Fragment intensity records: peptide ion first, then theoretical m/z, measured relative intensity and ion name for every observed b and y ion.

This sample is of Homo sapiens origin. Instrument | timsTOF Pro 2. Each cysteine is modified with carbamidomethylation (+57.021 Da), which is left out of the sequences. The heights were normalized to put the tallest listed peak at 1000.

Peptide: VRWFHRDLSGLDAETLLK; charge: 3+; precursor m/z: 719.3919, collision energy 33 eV
```text
260.197 → 400 (y2)
441.746 → 710 (b6++)
474.329 → 47 (y4)
603.371 → 237 (y5)
674.408 → 284 (y6)
726.383 → 379 (b5)
741.884 → 442 (b12++)
784.426 → 47 (y14++)
841.924 → 1000 (b14++)
892.447 → 153 (b15++)
948.989 → 600 (b16++)
1005.531 → 284 (b17++)
1159.657 → 258 (y11)
```

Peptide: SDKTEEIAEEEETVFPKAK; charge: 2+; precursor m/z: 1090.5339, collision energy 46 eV
```text
443.298 → 765 (y4)
590.366 → 635 (y5)
803.378 → 696 (b7)
874.415 → 1000 (b8)
1003.458 → 261 (b9)
1048.567 → 191 (y9)
1177.610 → 478 (y10)
1261.543 → 461 (b11)
1306.652 → 487 (y11)
```

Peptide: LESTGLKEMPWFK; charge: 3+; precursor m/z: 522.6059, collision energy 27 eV
```text
294.181 → 634 (y2)
480.261 → 227 (y3)
488.235 → 423 (b5)
577.313 → 330 (y4)
618.826 → 634 (y10++)
636.818 → 474 (b11++)
662.342 → 1000 (y11++)
708.354 → 454 (y5)
710.352 → 768 (b12++)
726.863 → 814 (y12++)
837.396 → 361 (y6)
965.491 → 381 (y7)
```

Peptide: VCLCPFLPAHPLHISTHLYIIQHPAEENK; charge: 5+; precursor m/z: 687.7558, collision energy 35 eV
```text
260.106 → 500 (b2)
344.169 → 718 (y6++)
373.190 → 769 (b3)
533.221 → 468 (b4)
590.278 → 346 (y5)
630.274 → 526 (b5)
671.344 → 814 (y11++)
687.331 → 609 (y6)
727.886 → 1000 (y12++)
824.390 → 763 (y7)
890.426 → 321 (b7)
890.455 → 603 (y15++)
946.997 → 603 (y16++)
952.448 → 545 (y8)
1065.532 → 654 (y9)
1120.595 → 314 (y19++)
1178.616 → 487 (y10)
1273.169 → 686 (y22++)
1374.717 → 577 (b23++)
1454.764 → 205 (y12)
```

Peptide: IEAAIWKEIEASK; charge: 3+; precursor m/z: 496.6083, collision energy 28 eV
```text
243.134 → 403 (b2)
305.182 → 1000 (y3)
314.171 → 421 (b3)
434.225 → 556 (y4)
495.766 → 444 (y8++)
498.292 → 444 (b5)
547.309 → 370 (y5)
552.308 → 912 (y9++)
587.827 → 746 (y10++)
623.346 → 884 (y11++)
676.351 → 657 (y6)
684.372 → 42 (b6)
687.867 → 917 (y12++)
804.446 → 454 (y7)
812.466 → 444 (b7)
941.509 → 301 (b8)
990.525 → 542 (y8)
1103.609 → 324 (y9)
1174.647 → 83 (y10)
```

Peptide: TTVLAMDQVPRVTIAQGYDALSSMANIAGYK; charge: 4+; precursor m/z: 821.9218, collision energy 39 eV
```text
276.163 → 648 (y5++)
302.171 → 704 (b3)
415.255 → 761 (b4)
438.235 → 782 (y4)
486.292 → 620 (b5)
551.319 → 437 (y5)
617.333 → 648 (b6)
665.362 → 549 (y6)
706.882 → 704 (b13++)
732.360 → 437 (b7)
736.399 → 500 (y7)
763.424 → 1000 (b14++)
860.418 → 796 (b8)
867.439 → 578 (y8)
880.420 → 408 (y17++)
891.483 → 895 (b17++)
936.962 → 768 (y18++)
954.471 → 486 (y9)
959.487 → 423 (b9)
1041.503 → 542 (y10)
1122.588 → 676 (b21++)
1154.587 → 591 (y11)
1163.597 → 627 (y22++)
1209.620 → 225 (b23++)
1225.625 → 331 (y12)
1310.659 → 260 (b25++)
1311.709 → 275 (b12)
1340.651 → 359 (y13)
1525.841 → 310 (b14)
1596.878 → 465 (b15)
```

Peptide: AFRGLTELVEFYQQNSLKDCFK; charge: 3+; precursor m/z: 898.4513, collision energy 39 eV
```text
323.687 → 549 (b6++)
494.285 → 694 (b9++)
558.806 → 461 (b10++)
569.239 → 539 (y4)
634.309 → 1000 (y10++)
646.367 → 202 (b6)
697.334 → 218 (y5)
715.840 → 420 (y11++)
841.930 → 404 (b14++)
888.494 → 373 (b8)
897.450 → 104 (y7)
898.952 → 275 (b15++)
987.562 → 212 (b9)
999.010 → 518 (b17++)
1011.493 → 130 (y8)
1063.057 → 601 (b18++)
1116.605 → 430 (b10)
1120.571 → 368 (b19++)
1139.551 → 596 (y9)
1160.070 → 378 (y19++)
1263.673 → 114 (b11)
1267.610 → 150 (y10)
1426.737 → 332 (b12)
```

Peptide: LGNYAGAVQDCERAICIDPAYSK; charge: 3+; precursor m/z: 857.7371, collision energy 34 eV
```text
234.145 → 64 (y2)
285.156 → 595 (b3)
397.208 → 284 (y3)
448.219 → 358 (b4)
468.245 → 193 (y4)
477.223 → 284 (y8++)
519.256 → 904 (b5)
565.298 → 906 (y5)
576.278 → 148 (b6)
647.315 → 299 (b7)
647.335 → 262 (y11++)
680.325 → 296 (y6)
711.856 → 281 (y12++)
746.383 → 165 (b8)
753.344 → 415 (b14++)
791.871 → 355 (y13++)
793.409 → 183 (y7)
809.886 → 259 (b15++)
849.385 → 257 (y14++)
874.442 → 249 (b9)
889.901 → 240 (b16++)
913.414 → 286 (y15++)
946.443 → 262 (b17++)
953.440 → 454 (y8)
962.948 → 459 (y16++)
989.469 → 158 (b10)
998.467 → 225 (y17++)
1003.957 → 188 (b18++)
1026.978 → 1000 (y18++)
1062.496 → 795 (y19++)
1066.524 → 237 (y9)
1088.001 → 143 (b20++)
1137.561 → 131 (y10)
1144.028 → 301 (y20++)
1149.499 → 54 (b11)
1169.533 → 235 (b21++)
1201.049 → 173 (y21++)
1229.560 → 203 (y22++)
1278.542 → 200 (b12)
```

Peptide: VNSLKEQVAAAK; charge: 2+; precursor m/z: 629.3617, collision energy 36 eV
```text
289.187 → 990 (y3)
301.151 → 820 (b3)
414.235 → 800 (b4)
587.351 → 1000 (y6)
671.372 → 840 (b6)
716.394 → 790 (y7)
799.431 → 600 (b7)
844.489 → 850 (y8)
898.499 → 620 (b8)
957.573 → 790 (y9)
969.536 → 890 (b9)
1040.573 → 400 (b10)
1044.605 → 440 (y10)
1158.648 → 570 (y11)
```

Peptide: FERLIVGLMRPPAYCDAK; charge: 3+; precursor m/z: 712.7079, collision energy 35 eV
```text
218.150 → 808 (y2)
530.305 → 425 (b9++)
608.355 → 781 (b10++)
656.882 → 68 (b11++)
659.388 → 534 (b5)
689.834 → 452 (y12++)
740.927 → 788 (b13++)
758.456 → 651 (b6)
795.910 → 952 (y14++)
815.477 → 726 (b7)
824.361 → 370 (y7)
852.452 → 712 (y15++)
921.413 → 678 (y8)
928.561 → 459 (b8)
930.503 → 692 (y16++)
959.987 → 466 (b16++)
995.505 → 1000 (b17++)
1077.515 → 315 (y9)
1215.703 → 548 (b10)
1480.846 → 685 (b13)
```

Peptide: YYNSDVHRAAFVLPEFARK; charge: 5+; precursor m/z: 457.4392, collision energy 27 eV
```text
374.211 → 481 (y6++)
374.251 → 256 (y3)
521.319 → 375 (y4)
553.754 → 441 (b9++)
589.273 → 303 (b10++)
650.362 → 1000 (y5)
662.807 → 447 (b11++)
747.415 → 228 (y6)
771.439 → 253 (y13++)
820.973 → 403 (y14++)
860.499 → 241 (y7)
1177.538 → 159 (b10)
```

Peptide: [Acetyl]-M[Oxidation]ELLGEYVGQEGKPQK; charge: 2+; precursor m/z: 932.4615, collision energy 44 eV
```text
319.096 → 1000 (b2)
372.224 → 590 (y3)
432.180 → 513 (b3)
545.264 → 647 (b4)
557.341 → 647 (y5)
602.285 → 647 (b5)
686.383 → 686 (y6)
731.328 → 705 (b6)
814.442 → 705 (y7)
871.463 → 372 (y8)
894.391 → 327 (b7)
970.532 → 314 (y9)
1307.582 → 731 (b11)
1319.659 → 564 (y12)
1432.743 → 391 (y13)
```

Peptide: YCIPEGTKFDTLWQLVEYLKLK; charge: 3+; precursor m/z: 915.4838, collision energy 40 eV
```text
324.101 → 500 (b2)
388.292 → 680 (y3)
437.185 → 871 (b3)
475.226 → 556 (b8++)
501.376 → 421 (y4)
503.321 → 444 (y8++)
534.238 → 421 (b4)
656.798 → 899 (b11++)
660.390 → 758 (y10++)
663.281 → 332 (b5)
664.439 → 264 (y5)
713.340 → 180 (b12++)
793.482 → 236 (y6)
806.379 → 635 (b13++)
892.550 → 719 (y7)
926.951 → 1000 (b15++)
976.485 → 180 (b16++)
1005.634 → 511 (y8)
1041.585 → 540 (y17++)
1106.107 → 584 (y18++)
1154.633 → 697 (y19++)
1211.175 → 573 (y20++)
1211.540 → 124 (b10)
1319.772 → 410 (y10)
1425.672 → 79 (b12)
```